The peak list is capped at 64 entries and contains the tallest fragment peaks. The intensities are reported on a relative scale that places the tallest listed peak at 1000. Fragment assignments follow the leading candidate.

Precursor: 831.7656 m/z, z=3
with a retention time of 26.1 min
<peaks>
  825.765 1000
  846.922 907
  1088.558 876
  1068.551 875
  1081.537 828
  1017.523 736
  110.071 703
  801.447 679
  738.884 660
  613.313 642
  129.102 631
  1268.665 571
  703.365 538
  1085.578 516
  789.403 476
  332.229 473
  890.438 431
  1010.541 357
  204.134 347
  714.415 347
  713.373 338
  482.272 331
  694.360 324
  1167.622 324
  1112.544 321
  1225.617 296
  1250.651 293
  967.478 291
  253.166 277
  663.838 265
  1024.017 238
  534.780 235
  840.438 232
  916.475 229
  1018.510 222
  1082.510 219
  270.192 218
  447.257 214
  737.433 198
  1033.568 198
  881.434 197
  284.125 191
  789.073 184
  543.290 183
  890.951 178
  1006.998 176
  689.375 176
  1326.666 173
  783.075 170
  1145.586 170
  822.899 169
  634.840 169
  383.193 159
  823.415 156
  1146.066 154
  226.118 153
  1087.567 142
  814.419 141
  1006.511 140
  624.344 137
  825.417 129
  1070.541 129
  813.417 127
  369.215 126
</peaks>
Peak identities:
y2 +GK: 204.134
y3 +K: 332.229
y4 +D: 447.257
y7 +PGL: 714.415
y8 +S: 801.447
y9 +D: 916.475
y10 +T: 1017.523
y11 +A: 1088.558
y12 +H: 1225.617
y12++: 613.313
y13 +T: 1326.666
y13++: 663.838
y14++ +V: 713.373
y20++: 1006.511
y22++ +PD: 1112.544
b2 +LR: 270.192
b4 +PD: 482.272
b6 +AA: 624.344
b7 +I: 737.433
b7++: 369.215
b8 +C: 840.438
b10 +ID: 1068.551
b10++: 534.780
b11 +V: 1167.622
b12 +T: 1268.665
b12++: 634.840
b13++ +H: 703.365
b14++ +A: 738.884
b15++ +T: 789.403
b16++ +D: 846.922
b17++ +S: 890.438
b19++ +PG: 967.478
b20++ +L: 1024.017
b21++ +D: 1081.537
b22++ +K: 1145.586
y1-H2O: 129.102
y11-H2O: 1070.541
b2-NH3: 253.166
b8-NH3: 823.415
b12-H2O: 1250.651
b13-H2O++: 694.360
b17-H2O++: 881.434
precursor-H2O+++: 825.765
internal PDA: 284.125
internal PGLD: 383.193
imm. H: 110.071
Call: LRPDAAICIDVTHATDSPGLDKGK (99%)
Mods: none; Molecular formula: C106H177N31O36S; Calculated mass: 2492.2693 Da; Mass error: +2.3 ppm; Share of listed intensity explained: 83%; Cleavages seen: 17 of 23; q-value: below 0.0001; Protein: Peptidase M42 family protein (Amuc_0537, B2UP05); Protein's organism: Akkermansia muciniphila; Precursor neutral mass: 2492.275 Da; Residues whose order the peaks leave open: L1-R2, P3-D4, I9-D10, P18-G19, G23-K24

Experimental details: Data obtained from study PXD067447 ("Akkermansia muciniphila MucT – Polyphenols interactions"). Species sampled: Akkermansia muciniphila ATCC BAA-835. The sample: strain: MucT (ATCC BAA-835); material: cells; medium: basal medium; treatment: vehicle control; time: 21 h. Protein cleavage by trypsin. Peptides were fragmented with HCD and the spectra were recorded on Orbitrap Exploris 480.